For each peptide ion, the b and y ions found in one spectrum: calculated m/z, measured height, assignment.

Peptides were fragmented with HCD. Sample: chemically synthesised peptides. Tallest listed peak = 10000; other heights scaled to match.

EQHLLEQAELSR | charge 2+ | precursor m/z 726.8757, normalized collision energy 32
[175.119,1375] [y1]
[258.108,466] [b2]
[262.151,595] [y2]
[375.235,997] [y3]
[395.167,5210] [b3]
[504.278,569] [y4]
[508.251,1781] [b4]
[575.315,1331] [y5]
[598.325,4111] [y10++]
[621.336,818] [b5]
[703.373,2700] [y6]
[750.378,394] [b6]
[832.416,5293] [y7]
[878.437,86] [b7]
[945.500,10000] [y8]
[949.474,119] [b8]
[1058.584,5459] [y9]
[1195.643,1626] [y10]

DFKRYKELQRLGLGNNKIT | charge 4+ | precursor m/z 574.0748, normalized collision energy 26
[120.066,1989] [y1]
[233.150,2186] [y2]
[419.732,646] [b6++]
[512.288,2502] [b12+++]
[540.795,931] [b8++]
[607.004,980] [b15+++]
[607.354,1262] [y11++]
[645.018,1764] [b16+++]
[663.896,616] [y12++]
[677.732,830] [y17+++]
[687.717,10000] [b17+++]
[725.411,1309] [b18+++]
[728.418,984] [y13++]
[824.470,472] [b13++]
[967.024,758] [b16++]

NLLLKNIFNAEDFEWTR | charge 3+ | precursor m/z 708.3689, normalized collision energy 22
[175.119,836] [y1]
[228.134,7642] [b2]
[276.167,1549] [y2]
[341.218,5610] [b3]
[369.682,455] [y5++]
[405.266,480] [b7++]
[427.196,374] [y6++]
[454.302,1602] [b4]
[462.246,3157] [y3]
[478.800,882] [b8++]
[491.717,563] [y7++]
[527.235,806] [y8++]
[535.821,2357] [b9++]
[571.340,3196] [b10++]
[582.397,498] [b5]
[584.257,1320] [y9++]
[591.289,2991] [y4]
[635.861,1235] [b11++]
[657.791,991] [y10++]
[693.375,1860] [b12++]
[696.440,701] [b6]
[738.357,3633] [y5]
[766.909,307] [b13++]
[809.524,3152] [b7]
[831.430,385] [b14++]
[835.402,1998] [y13++]
[853.384,6865] [y6]
[891.944,5684] [y14++]
[924.470,248] [b15++]
[948.486,10000] [y15++]
[982.427,4758] [y7]
[1005.028,199] [y16++]
[1053.464,2563] [y8]
[1070.636,842] [b9]
[1141.673,624] [b10]
[1167.506,2686] [y9]
[1270.715,220] [b11]
[1314.575,426] [y10]
[1385.742,236] [b12]

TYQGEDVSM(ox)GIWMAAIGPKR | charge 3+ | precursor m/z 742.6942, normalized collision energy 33
[175.119,5093] [y1]
[265.118,2349] [b2]
[400.267,947] [y3]
[457.288,6704] [y4]
[515.287,468] [y9++]
[570.372,2661] [y5]
[641.409,3442] [y6]
[673.857,892] [y12++]
[712.446,4866] [y7]
[717.373,2299] [y13++]
[766.907,828] [y14++]
[824.421,775] [y15++]
[843.487,5298] [y8]
[917.453,3496] [y17++]
[1029.566,10000] [y9]
[1142.650,618] [y10]
[1199.672,2510] [y11]
[1346.707,557] [y12]

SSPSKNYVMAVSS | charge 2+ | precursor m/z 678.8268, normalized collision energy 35
[106.050,491] [y1]
[175.071,6245] [b2]
[193.082,10000] [y2]
[272.124,311] [b3]
[292.150,877] [y3]
[359.156,418] [b4]
[382.682,1456] [b7++]
[432.217,3770] [b8++]
[487.251,553] [b5]
[494.228,217] [y5]
[497.737,512] [b9++]
[533.255,394] [b10++]
[601.294,1069] [b6]
[764.357,4502] [b7]
[863.426,7461] [b8]
[994.466,1990] [b9]
[1065.503,3154] [b10]

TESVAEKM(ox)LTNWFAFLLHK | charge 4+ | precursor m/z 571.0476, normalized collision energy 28
[147.113,1088] [y1]
[231.098,6831] [b2]
[284.172,1744] [y2]
[318.130,1023] [b3]
[329.208,1091] [y5++]
[364.726,1065] [y6++]
[397.256,1449] [y3]
[438.261,1433] [y7++]
[510.340,1926] [y4]
[531.300,916] [y8++]
[553.774,255] [b10++]
[588.322,611] [y9++]
[610.795,1102] [b11++]
[622.331,1760] [y15+++]
[655.354,781] [y16+++]
[657.408,5337] [y5]
[684.364,5171] [y17+++]
[703.835,1493] [b12++]
[727.378,1311] [y18+++]
[728.445,10000] [y6]
[832.953,637] [y13++]
[875.514,4578] [y7]
[897.474,581] [y14++]
[932.993,1833] [y15++]
[1061.593,822] [y8]
[1175.636,270] [y9]
[1220.583,310] [b11]

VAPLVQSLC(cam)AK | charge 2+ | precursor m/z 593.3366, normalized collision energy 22
[147.113,39] [y1]
[171.113,346] [b2]
[218.150,40] [y2]
[268.166,87] [b3]
[378.181,115] [y3]
[381.250,142] [b4]
[403.215,11] [y7++]
[459.758,10] [y8++]
[480.318,195] [b5]
[491.265,64] [y4]
[508.284,10000] [y9++]
[543.802,403] [y10++]
[578.297,183] [y5]
[608.377,64] [b6]
[695.409,19] [b7]
[706.355,356] [y6]
[805.424,313] [y7]
[808.493,28] [b8]
[918.508,86] [y8]
[968.523,13] [b9]
[1015.560,427] [y9]
[1039.560,11] [b10]
[1086.598,19] [y10]

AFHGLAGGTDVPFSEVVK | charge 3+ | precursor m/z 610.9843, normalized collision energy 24
[147.113,166] [y1]
[173.128,16] [y3++]
[219.113,15] [b2]
[246.181,96] [y2]
[345.250,89] [y3]
[356.172,109] [b3]
[403.226,8501] [y7++]
[406.706,187] [b9++]
[413.193,98] [b4]
[452.761,409] [y8++]
[464.220,3394] [b10++]
[474.292,66] [y4]
[513.754,381] [b11++]
[526.277,349] [b5]
[561.324,539] [y5]
[562.280,77] [b12++]
[589.309,51] [y11++]
[597.314,575] [b6]
[653.338,18] [y13++]
[654.336,246] [b7]
[708.393,812] [y6]
[711.357,388] [b8]
[743.852,46] [b15++]
[793.386,25] [b16++]
[805.445,10000] [y7]
[812.405,312] [b9]
[904.514,308] [y8]
[927.432,5195] [b10]
[1019.541,265] [y9]
[1026.500,1996] [b11]

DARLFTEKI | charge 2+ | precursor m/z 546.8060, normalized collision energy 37
[132.102,1138] [y1]
[187.071,626] [b2]
[260.197,3254] [y2]
[343.172,2793] [b3]
[352.690,330] [b6++]
[456.257,1718] [b4]
[481.259,507] [b8++]
[489.293,385] [y8++]
[603.325,3528] [b5]
[637.356,195] [y5]
[704.373,4355] [b6]
[833.415,10000] [b7]
[961.510,2191] [b8]

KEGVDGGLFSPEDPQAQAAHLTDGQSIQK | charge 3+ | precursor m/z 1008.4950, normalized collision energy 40
[147.113,1787] [y1]
[258.145,10000] [b2]
[275.171,3669] [y2]
[315.166,2445] [b3]
[388.255,1085] [y3]
[414.235,1671] [b4]
[475.287,2421] [y4]
[529.262,3855] [b5]
[643.305,1765] [b7]
[660.367,2944] [y6]
[756.389,3335] [b8]
[775.394,1290] [y7]
[846.937,538] [y16++]
[876.442,3171] [y8]
[903.457,2573] [b9]
[904.450,948] [y17++]
[989.526,2041] [y9]
[990.489,4355] [b10]
[1126.585,1610] [y10]
[1197.622,1171] [y11]
[1216.584,958] [b12]
[1268.659,914] [y12]
[1305.625,417] [y25++]
[1331.611,2969] [b13]
[1467.755,514] [y14]

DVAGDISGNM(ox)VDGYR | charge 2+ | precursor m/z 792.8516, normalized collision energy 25
[175.119,1016] [y1]
[215.103,4187] [b2]
[286.140,1958] [b3]
[338.182,344] [y2]
[343.161,1014] [b4]
[395.204,2126] [y3]
[435.692,55] [y7++]
[458.188,4053] [b5]
[507.719,673] [y9++]
[510.231,1776] [y4]
[564.261,766] [y10++]
[571.272,2072] [b6]
[609.299,1077] [y5]
[621.775,229] [y11++]
[650.285,924] [y12++]
[658.304,913] [b7]
[685.804,3503] [y13++]
[715.326,136] [b8]
[735.338,109] [y14++]
[756.334,791] [y6]
[829.369,120] [b9]
[870.377,928] [y7]
[927.399,4648] [y8]
[976.404,312] [b10]
[1014.431,10000] [y9]
[1075.472,120] [b11]
[1127.515,1970] [y10]
[1190.499,73] [b12]
[1242.542,743] [y11]
[1299.563,1407] [y12]
[1370.600,633] [y13]

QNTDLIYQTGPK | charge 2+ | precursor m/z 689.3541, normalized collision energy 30
[147.113,5073] [y1]
[243.109,2444] [b2]
[244.166,3997] [y2]
[301.187,2935] [y3]
[344.156,966] [b3]
[402.235,2289] [y4]
[530.293,2424] [y5]
[685.352,1987] [b6]
[693.357,10000] [y6]
[806.441,8599] [y7]
[919.525,3896] [y8]
[1135.599,2590] [y10]

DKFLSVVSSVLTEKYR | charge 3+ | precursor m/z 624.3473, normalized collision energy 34
[175.119,10000] [y1]
[244.129,4868] [b2]
[296.160,491] [b5++]
[338.182,1024] [y2]
[348.687,872] [y5++]
[391.198,3215] [b3]
[405.229,1793] [y6++]
[454.764,589] [y7++]
[466.277,1713] [y3]
[498.280,770] [y8++]
[504.282,1729] [b4]
[541.796,2783] [y9++]
[591.330,3159] [y10++]
[595.320,2412] [y4]
[640.864,1620] [y11++]
[684.380,4507] [y12++]
[690.382,1763] [b6]
[696.367,7041] [y5]
[740.922,2462] [y13++]
[809.452,6919] [y6]
[814.456,3347] [y14++]
[908.520,1284] [y7]
[995.552,1404] [y8]
[1082.584,3528] [y9]
[1181.652,1522] [y10]

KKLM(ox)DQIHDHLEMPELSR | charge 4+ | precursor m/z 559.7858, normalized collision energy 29
[129.102,3750] [b2++]
[175.119,1442] [y1]
[257.197,271] [b2]
[262.151,736] [y2]
[301.169,4841] [y5++]
[366.689,387] [y6++]
[375.235,2278] [y3]
[421.549,227] [b10+++]
[502.257,2411] [b12+++]
[504.278,1360] [y4]
[535.600,327] [y13+++]
[545.938,3953] [b13+++]
[556.282,629] [y9++]
[601.330,10000] [y5]
[622.954,444] [y15+++]
[631.819,1436] [b10++]
[660.649,1015] [y16+++]
[688.361,865] [b11++]
[703.347,806] [y17+++]
[732.371,918] [y6]
[738.867,1124] [y12++]
[752.882,2411] [b12++]
[818.403,1837] [b13++]
[861.413,361] [y7]